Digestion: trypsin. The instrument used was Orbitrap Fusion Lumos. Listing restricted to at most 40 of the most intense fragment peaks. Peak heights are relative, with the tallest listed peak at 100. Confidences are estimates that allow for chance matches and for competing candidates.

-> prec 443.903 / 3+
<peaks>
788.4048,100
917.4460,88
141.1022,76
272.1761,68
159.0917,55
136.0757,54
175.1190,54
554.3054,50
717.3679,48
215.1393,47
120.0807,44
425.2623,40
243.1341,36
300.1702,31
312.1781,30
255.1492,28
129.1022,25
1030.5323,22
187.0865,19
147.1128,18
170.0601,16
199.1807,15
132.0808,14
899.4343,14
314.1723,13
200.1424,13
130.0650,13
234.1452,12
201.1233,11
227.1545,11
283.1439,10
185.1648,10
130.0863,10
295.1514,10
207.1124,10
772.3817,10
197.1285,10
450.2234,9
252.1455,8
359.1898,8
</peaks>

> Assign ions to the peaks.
[(175.1190, "y1"), (312.1781, "y2"), (425.2623, "y3"), (554.3054, "y4"), (717.3679, "y5"), (359.1898, "y5++"), (788.4048, "y6"), (917.4460, "y7"), (1030.5323, "y8"), (300.1702, "b2"), (295.1514, "y2-NH3"), (899.4343, "y7-H2O"), (450.2234, "y7-H2O++"), (272.1761, "a2"), (215.1393, "LE-CO internal"), (243.1341, "LE internal"), (314.1723, "LEA internal"), (136.0757, "imm(Y)"), (159.0917, "imm(W)")]

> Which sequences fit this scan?
IWLEAYEIHR
Assignment confidence: 95%